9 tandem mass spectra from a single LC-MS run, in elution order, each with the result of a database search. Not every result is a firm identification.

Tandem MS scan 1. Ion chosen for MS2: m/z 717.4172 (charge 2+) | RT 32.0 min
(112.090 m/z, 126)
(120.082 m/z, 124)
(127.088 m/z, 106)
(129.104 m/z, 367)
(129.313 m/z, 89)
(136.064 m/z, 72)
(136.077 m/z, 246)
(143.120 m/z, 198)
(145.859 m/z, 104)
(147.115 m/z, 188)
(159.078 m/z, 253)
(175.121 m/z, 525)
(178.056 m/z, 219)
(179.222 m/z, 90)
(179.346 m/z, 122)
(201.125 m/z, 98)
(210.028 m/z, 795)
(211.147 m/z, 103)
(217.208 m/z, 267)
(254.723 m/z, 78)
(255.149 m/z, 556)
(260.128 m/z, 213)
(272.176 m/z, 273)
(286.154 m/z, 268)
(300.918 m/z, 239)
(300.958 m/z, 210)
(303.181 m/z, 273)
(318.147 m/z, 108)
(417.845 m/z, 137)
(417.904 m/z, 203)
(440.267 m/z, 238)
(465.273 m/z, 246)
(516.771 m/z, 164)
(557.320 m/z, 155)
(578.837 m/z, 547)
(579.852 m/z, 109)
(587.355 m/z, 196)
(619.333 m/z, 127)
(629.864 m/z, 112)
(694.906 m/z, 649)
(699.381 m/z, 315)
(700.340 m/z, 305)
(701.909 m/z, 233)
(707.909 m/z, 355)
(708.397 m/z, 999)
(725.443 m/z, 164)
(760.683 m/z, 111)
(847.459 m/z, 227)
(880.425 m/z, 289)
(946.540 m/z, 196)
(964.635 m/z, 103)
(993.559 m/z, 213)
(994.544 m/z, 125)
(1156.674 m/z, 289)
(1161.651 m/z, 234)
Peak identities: {"175.12": "y_1 +R", "272.18": "y_2 +P", "440.27": "y_4 +PA", "587.36": "y_11²⁺", "159.08": "b_2 +SA", "260.13": "b_3 +T", "725.44": "b_7", "993.56": "b_10 +PGN", "1161.65": "b_12 +PA", "629.86": "b_13²⁺ +P", "255.15": "y_2-NH3", "847.46": "y_8-NH3", "946.54": "y_9-NH3", "1156.67": "y_11-NH3", "578.84": "y_11-NH3²⁺", "707.91": "p-H2O²⁺", "708.40": "p-NH3²⁺", "211.15": "int PL", "112.09": "imm. R-NH3"}
Peptide call: SATPLVRPGNPAPR isolated at M+1
Match probability: 90%
Modified residues: none | Molecular formula: C62H105N21O18 | Cleavages seen: 6 of 13

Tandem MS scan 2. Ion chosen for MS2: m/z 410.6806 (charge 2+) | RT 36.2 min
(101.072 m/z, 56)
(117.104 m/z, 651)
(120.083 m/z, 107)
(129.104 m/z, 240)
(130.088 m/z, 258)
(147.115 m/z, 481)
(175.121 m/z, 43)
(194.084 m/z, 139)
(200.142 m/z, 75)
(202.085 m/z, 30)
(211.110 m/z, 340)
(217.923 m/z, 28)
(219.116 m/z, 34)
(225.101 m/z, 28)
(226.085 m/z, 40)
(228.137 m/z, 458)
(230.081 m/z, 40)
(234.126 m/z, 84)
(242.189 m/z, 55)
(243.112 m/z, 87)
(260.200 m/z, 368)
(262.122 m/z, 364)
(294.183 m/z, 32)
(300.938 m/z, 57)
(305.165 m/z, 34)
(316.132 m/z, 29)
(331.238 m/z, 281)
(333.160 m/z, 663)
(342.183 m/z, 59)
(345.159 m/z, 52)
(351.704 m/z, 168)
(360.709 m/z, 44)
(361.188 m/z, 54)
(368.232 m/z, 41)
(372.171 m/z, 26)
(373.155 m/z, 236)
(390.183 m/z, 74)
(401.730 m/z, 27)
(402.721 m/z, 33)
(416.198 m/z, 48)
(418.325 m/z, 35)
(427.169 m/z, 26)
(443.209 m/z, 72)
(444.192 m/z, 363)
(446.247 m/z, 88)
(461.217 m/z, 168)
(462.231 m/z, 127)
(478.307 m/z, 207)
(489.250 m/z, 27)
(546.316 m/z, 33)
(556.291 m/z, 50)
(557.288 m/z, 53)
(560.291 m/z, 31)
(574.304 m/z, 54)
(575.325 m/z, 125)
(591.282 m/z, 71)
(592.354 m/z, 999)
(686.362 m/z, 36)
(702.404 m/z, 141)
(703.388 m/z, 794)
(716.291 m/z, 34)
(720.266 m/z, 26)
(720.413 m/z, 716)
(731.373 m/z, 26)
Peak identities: no assignments
Peptide call: not identified

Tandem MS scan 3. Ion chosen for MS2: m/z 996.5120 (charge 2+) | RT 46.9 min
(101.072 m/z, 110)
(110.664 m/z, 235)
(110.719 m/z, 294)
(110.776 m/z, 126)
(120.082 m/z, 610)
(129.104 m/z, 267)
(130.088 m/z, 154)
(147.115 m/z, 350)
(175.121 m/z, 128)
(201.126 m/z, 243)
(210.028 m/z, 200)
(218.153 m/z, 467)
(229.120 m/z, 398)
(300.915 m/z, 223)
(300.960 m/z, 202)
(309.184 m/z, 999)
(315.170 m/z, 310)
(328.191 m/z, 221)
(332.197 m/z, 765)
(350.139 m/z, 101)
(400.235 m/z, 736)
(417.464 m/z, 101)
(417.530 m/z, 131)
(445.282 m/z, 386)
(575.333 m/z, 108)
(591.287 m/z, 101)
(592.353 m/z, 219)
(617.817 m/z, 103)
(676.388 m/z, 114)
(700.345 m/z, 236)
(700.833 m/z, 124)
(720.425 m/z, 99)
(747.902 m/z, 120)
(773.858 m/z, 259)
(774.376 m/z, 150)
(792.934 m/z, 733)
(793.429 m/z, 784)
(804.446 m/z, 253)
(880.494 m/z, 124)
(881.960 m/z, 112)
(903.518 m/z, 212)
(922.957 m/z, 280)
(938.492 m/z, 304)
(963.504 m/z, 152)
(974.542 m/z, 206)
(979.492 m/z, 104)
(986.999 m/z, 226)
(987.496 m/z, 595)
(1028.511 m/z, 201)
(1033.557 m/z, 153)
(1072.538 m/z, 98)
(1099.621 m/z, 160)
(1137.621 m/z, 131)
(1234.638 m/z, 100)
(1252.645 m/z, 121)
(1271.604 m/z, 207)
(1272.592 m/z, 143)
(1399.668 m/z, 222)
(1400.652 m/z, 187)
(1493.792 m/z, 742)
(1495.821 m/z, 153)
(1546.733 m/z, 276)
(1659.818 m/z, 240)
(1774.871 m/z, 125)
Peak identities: {"147.12": "y_1 +K", "218.15": "y_2 +A", "332.20": "y_3 +N", "445.28": "y_4 +L", "592.35": "y_5 +F", "963.50": "y_8 +NEQ", "1234.64": "y_10 +RD", "617.82": "y_10²⁺", "881.96": "y_15²⁺", "938.49": "y_16²⁺ +L", "229.12": "b_2 +DL", "328.19": "b_3 +V", "1028.51": "b_9", "1271.60": "b_11 +NE", "1399.67": "b_12 +Q", "1546.73": "b_13 +F", "1659.82": "b_14 +L", "922.96": "b_16²⁺ +NA", "129.10": "y_1-H2O", "130.09": "y_1-NH3", "315.17": "y_3-NH3", "575.33": "y_5-NH3", "201.13": "a_2", "987.00": "p-H2O²⁺", "987.50": "p-NH3²⁺", "101.07": "imm. Q", "120.08": "imm. F"}
Peptide call: DLVTNVDRDNEQFLNAK isolated at M+1
Match probability: 99%
Modified residues: none | Molecular formula: C84H135N25O31 | Cleavages seen: 11 of 16

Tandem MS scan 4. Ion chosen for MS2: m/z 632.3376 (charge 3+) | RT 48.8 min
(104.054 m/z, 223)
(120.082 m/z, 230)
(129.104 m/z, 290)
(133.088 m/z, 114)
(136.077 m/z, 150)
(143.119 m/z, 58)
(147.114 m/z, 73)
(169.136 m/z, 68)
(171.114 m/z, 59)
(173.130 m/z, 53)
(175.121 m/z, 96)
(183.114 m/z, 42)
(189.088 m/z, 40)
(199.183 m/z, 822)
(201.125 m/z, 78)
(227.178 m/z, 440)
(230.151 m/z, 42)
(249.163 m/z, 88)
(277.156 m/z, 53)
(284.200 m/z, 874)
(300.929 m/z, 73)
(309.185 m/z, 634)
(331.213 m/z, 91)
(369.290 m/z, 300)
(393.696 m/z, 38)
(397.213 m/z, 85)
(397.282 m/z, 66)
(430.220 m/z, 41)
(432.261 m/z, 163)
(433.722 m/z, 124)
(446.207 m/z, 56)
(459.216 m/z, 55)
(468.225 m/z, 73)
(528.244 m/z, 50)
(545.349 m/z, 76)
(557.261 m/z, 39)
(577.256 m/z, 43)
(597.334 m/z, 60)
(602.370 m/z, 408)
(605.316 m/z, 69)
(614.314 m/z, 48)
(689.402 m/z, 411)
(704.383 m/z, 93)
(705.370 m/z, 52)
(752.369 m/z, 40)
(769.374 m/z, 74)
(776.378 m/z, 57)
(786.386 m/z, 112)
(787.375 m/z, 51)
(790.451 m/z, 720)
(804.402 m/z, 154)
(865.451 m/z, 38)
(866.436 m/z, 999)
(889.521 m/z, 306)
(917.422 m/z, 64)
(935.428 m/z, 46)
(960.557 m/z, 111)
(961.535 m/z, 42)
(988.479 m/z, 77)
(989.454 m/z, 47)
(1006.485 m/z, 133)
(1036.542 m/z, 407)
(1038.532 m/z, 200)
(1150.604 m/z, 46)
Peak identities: {"175.12": "y_1 +R", "331.21": "y_3 +GV", "432.26": "y_4 +T", "545.35": "y_5 +L", "602.37": "y_6 +G", "689.40": "y_7 +S", "790.45": "y_8 +T", "889.52": "y_9 +V", "960.56": "y_10 +A", "804.40": "b_7", "468.23": "b_8²⁺ +M", "1006.49": "b_9 +A", "786.39": "b_7-H2O", "787.38": "b_7-NH3", "393.70": "b_7-H2O²⁺", "917.42": "b_8-H2O", "459.22": "b_8-H2O²⁺", "989.45": "b_9-NH3", "446.21": "int PSFN", "104.05": "imm. M", "120.08": "imm. F"}
Peptide call: ETKPSFNMAVTSGLTGVR
Match probability: 99%
Modified residues: none | Molecular formula: C81H135N23O27S | Cleavages seen: 10 of 17

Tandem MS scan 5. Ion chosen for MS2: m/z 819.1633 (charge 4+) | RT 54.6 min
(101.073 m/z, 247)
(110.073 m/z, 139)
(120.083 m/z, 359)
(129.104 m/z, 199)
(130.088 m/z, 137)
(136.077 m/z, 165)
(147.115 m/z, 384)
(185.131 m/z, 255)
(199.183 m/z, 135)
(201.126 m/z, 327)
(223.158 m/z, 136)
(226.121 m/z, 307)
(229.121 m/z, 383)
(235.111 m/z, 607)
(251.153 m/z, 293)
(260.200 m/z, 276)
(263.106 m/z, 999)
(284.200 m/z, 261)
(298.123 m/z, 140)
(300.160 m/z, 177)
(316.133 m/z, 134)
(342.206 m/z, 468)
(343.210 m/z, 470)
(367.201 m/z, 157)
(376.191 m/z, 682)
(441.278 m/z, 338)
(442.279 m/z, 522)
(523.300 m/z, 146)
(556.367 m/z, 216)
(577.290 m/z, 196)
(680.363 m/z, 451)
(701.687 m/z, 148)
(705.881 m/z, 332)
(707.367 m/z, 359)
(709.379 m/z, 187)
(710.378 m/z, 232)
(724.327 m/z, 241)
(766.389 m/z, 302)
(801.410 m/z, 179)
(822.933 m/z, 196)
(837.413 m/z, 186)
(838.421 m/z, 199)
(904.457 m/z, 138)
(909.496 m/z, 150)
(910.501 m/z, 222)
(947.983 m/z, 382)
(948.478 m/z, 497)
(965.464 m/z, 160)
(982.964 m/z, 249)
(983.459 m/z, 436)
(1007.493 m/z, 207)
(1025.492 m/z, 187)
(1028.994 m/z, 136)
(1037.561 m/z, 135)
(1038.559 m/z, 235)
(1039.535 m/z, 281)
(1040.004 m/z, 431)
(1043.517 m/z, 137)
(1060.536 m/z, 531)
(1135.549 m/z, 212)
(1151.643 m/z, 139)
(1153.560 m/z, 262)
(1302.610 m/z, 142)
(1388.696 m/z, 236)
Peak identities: {"147.12": "y_1 +K", "260.20": "y_2 +I", "680.36": "y_12²⁺", "766.39": "y_14²⁺ +GD", "822.93": "y_15²⁺ +I", "904.46": "y_16²⁺ +Y", "947.98": "y_17²⁺ +S", "1060.54": "y_19²⁺ +PQ", "707.37": "y_19³⁺", "316.13": "b_2 +EW", "1025.49": "b_8", "1153.56": "b_9 +Q", "129.10": "y_1-H2O", "130.09": "y_1-NH3", "201.13": "y_4-NH3²⁺", "298.12": "b_2-H2O", "1007.49": "b_8-H2O", "1135.55": "b_9-H2O", "101.07": "imm. Q", "110.07": "imm. H", "136.08": "imm. Y", "948.48": "y_17²⁺ isotope"}
Peptide call: EWMSLHQLQPQSYIGDWRPETGSQGTIK isolated at M+1
Match probability: 90%
Modified residues: none | Molecular formula: C145H218N40O45S | Cleavages seen: 10 of 27 | Protein: LacI family DNA-binding transcriptional regulator (KIJ07_03290, A0ABS7V310)

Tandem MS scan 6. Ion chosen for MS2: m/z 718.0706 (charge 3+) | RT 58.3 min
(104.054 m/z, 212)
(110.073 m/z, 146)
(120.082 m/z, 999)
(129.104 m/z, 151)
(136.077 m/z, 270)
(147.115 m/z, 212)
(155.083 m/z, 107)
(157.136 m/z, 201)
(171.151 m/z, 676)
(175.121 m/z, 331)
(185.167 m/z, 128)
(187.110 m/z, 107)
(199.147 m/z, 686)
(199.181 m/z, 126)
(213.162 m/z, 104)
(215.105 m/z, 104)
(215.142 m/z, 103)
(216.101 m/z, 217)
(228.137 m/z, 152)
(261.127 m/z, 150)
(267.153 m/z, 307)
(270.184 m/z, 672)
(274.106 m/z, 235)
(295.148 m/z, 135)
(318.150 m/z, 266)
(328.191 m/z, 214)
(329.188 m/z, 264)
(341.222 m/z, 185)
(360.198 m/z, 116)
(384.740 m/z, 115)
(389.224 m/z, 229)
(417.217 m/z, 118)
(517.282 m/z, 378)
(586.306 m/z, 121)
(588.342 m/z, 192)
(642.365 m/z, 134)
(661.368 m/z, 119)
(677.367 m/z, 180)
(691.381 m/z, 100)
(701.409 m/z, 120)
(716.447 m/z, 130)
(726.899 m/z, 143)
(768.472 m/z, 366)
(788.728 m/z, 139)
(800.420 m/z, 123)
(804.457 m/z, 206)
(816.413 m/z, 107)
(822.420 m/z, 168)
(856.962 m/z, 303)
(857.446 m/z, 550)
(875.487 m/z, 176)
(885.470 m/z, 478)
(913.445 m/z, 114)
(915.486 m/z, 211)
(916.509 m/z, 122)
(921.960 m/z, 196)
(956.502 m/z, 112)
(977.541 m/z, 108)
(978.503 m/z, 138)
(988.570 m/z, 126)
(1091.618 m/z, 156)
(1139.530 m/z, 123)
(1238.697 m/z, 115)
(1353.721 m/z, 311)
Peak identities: {"147.12": "y_1 +K", "588.34": "y_6", "1091.62": "y_10", "1238.70": "y_11 +F", "1353.72": "y_12 +N(deam)", "677.37": "y_12²⁺", "726.90": "y_13²⁺ +V", "856.96": "y_15²⁺ +PY", "885.47": "y_16²⁺ +G", "199.15": "b_2 +VV", "270.18": "b_3 +A", "129.10": "y_1-H2O", "187.11": "y_2-NH3", "171.15": "a_2", "318.15": "int GPY", "341.22": "int VAIG", "360.20": "int PYV", "417.22": "int GPYV", "120.08": "imm. F", "136.08": "imm. Y"}
Peptide call: VVAIGPYVN(deam)FFLDKPVTSGK
Match probability: 99%
Modified residues: deamidation on N9 | Molecular formula: C103H158N22O28 | Cleavages seen: 10 of 19

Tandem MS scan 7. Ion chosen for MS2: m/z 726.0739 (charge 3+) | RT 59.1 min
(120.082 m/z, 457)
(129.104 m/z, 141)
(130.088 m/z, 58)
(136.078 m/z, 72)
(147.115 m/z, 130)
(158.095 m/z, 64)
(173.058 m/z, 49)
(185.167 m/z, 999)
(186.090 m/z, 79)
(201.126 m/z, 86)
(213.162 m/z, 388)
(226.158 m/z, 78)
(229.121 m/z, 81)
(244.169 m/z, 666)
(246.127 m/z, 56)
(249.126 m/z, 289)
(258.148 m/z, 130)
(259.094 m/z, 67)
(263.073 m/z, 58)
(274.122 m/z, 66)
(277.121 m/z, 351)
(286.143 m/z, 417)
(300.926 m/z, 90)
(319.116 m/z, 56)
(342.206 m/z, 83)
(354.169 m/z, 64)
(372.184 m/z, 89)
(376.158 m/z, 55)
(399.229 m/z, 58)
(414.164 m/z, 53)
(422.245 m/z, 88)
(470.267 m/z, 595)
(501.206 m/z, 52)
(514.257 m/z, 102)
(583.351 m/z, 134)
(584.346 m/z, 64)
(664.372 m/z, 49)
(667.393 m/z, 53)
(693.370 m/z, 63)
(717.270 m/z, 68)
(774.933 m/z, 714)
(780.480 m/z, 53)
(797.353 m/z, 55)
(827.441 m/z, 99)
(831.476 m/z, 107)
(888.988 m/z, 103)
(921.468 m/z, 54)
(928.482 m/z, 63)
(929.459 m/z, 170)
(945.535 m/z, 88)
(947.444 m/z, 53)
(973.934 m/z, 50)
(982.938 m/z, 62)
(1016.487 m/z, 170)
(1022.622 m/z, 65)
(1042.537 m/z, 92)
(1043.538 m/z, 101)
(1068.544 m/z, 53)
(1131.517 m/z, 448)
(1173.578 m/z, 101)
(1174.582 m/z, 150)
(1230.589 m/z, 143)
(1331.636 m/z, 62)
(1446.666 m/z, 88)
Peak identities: {"147.12": "y_1 +K", "244.17": "y_2 +P", "667.39": "y_6", "780.48": "y_7 +L", "774.93": "y_14²⁺", "831.48": "y_15²⁺ +I", "888.99": "y_16²⁺ +D", "945.54": "y_17²⁺ +L", "173.06": "b_2 +DG", "286.14": "b_3 +L", "399.23": "b_4 +L", "514.26": "b_5 +D", "129.10": "y_1-H2O", "130.09": "y_1-NH3", "226.16": "y_2-H2O", "258.15": "a_3", "342.21": "int LLD", "414.16": "int PSND"}
Peptide call: DGLLDIPSNDIEILTGHKPK isolated at M+1
Match probability: 90%
Modified residues: none | Molecular formula: C96H159N25O32 | Cleavages seen: 9 of 19 | Protein: NmrA family NAD(P)-binding protein (KII88_00450, A0AB35FWK6)

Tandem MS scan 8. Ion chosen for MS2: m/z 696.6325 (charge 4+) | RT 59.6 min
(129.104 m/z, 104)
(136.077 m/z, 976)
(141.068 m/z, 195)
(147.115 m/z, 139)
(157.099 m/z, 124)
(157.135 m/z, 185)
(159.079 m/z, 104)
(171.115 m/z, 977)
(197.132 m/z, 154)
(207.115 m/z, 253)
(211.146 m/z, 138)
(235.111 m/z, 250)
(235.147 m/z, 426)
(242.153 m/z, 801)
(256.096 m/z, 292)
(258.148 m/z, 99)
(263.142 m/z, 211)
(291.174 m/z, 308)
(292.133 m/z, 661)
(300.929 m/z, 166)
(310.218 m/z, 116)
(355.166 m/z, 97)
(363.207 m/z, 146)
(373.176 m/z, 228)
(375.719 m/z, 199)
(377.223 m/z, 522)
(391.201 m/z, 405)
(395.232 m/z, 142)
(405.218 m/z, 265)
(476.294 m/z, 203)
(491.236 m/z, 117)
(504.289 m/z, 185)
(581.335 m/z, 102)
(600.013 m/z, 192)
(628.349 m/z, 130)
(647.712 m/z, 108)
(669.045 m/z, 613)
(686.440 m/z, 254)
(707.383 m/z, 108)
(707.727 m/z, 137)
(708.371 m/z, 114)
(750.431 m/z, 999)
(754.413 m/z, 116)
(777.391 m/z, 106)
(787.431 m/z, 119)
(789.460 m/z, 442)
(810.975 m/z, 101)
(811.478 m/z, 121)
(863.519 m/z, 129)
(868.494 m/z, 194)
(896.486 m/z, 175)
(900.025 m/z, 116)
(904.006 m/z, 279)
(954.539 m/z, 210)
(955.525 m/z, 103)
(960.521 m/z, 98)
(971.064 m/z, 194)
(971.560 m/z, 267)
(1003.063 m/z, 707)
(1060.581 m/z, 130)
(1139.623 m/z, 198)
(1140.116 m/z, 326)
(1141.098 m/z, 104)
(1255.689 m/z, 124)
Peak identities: {"147.12": "y_1 +K", "750.43": "y_6", "375.72": "y_6²⁺", "863.52": "y_7 +I", "810.98": "y_14²⁺", "868.49": "y_15²⁺ +D", "904.01": "y_16²⁺ +A", "954.54": "y_17²⁺ +T", "1003.06": "y_18²⁺ +P", "669.05": "y_18³⁺", "1060.58": "y_19²⁺ +D", "707.38": "y_19³⁺", "1139.62": "y_21²⁺ +GT", "171.12": "b_2 +IG", "242.15": "b_3 +A", "405.22": "b_4 +Y", "504.29": "b_5 +V", "777.39": "b_8 +GTD", "129.10": "y_1-H2O", "971.06": "y_18-CH4SO²⁺", "377.22": "a_4", "476.29": "a_5", "141.07": "int GT-H2O", "157.10": "int VG", "159.08": "int GT", "207.12": "int AY-CO", "211.15": "int IP", "235.11": "int AY", "235.15": "int YV-CO", "258.15": "int VGT", "263.14": "int YV", "292.13": "int GAY", "373.18": "int VGTD", "391.20": "int GAYV", "491.24": "int PFM(ox)V", "136.08": "imm. Y", "811.48": "y_14²⁺ isotope", "971.56": "y_18-CH4SO²⁺ isotope", "1140.12": "y_21²⁺ isotope"}
Peptide call: IGAYVGTDPTADSLHLGHLIPFM(ox)VLK isolated at M+2
Match probability: 98%
Modified residues: oxidation on M23 | Molecular formula: C128H201N31O36S | Cleavages seen: 13 of 25

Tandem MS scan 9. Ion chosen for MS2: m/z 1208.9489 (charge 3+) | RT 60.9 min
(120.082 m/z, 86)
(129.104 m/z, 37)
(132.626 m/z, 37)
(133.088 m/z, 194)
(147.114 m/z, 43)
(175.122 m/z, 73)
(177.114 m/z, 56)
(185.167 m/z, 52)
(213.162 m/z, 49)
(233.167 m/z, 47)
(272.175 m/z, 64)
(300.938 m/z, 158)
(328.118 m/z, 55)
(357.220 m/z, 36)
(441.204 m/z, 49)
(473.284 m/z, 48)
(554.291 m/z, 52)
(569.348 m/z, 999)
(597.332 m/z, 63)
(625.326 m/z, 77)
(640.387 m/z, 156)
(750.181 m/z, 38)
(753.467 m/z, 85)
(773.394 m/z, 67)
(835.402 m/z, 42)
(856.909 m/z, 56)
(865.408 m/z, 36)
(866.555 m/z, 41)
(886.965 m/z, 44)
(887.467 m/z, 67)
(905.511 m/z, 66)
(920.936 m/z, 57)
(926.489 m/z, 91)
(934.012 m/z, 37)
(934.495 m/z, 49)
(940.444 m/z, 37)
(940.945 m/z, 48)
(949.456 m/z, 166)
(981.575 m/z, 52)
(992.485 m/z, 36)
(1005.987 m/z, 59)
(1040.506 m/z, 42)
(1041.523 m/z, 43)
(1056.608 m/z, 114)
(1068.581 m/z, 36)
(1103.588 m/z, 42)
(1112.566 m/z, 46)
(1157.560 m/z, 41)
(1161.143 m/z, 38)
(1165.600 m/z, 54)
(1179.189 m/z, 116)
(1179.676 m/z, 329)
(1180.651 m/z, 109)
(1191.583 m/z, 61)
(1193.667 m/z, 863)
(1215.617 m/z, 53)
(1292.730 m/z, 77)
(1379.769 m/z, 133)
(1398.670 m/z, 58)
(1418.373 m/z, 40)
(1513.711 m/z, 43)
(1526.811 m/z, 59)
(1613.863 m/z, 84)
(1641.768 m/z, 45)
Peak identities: {"175.12": "y_1 +R", "569.35": "y_5", "640.39": "y_6 +A", "753.47": "y_7 +L", "866.56": "y_8 +I", "981.58": "y_9 +D", "1193.67": "y_11 +PD", "597.33": "y_11²⁺", "1292.73": "y_12 +V", "1379.77": "y_13 +S", "1526.81": "y_14 +F", "1613.86": "y_15 +S", "213.16": "b_2 +VI", "473.28": "b_4 +IM(ox)", "773.39": "b_7 +GQD", "1398.67": "b_12", "1513.71": "b_13 +D", "1641.77": "b_14 +Q", "856.91": "b_15²⁺ +A", "920.94": "b_16²⁺ +Q", "949.46": "b_17²⁺ +G", "1005.99": "b_18²⁺ +L", "357.22": "y_3-H2O", "940.44": "b_17-H2O²⁺", "940.95": "b_17-NH3²⁺", "1040.51": "b_19-H2O²⁺", "1157.56": "b_21-H2O²⁺", "185.17": "a_2", "328.12": "int PDD", "441.20": "int PDDI", "554.29": "int PDDIL", "625.33": "int PDDILA", "120.08": "imm. F"}
Peptide call: VIIM(ox)GQDPYHEVDQAQGLSFSVPDDILAPPSLR isolated at M+1
Match probability: 98%
Modified residues: oxidation on M4 | Molecular formula: C161H251N41O52S | Cleavages seen: 20 of 32 | Protein: Uracil-DNA glycosylase (ung, A0AB35FYL4)

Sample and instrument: Sample conditions: material: bacterial cells; medium: meat simulation medium; time: exponential growth phase. Protease for the digest: trypsin. Setup: Q Exactive HF-X, HCD.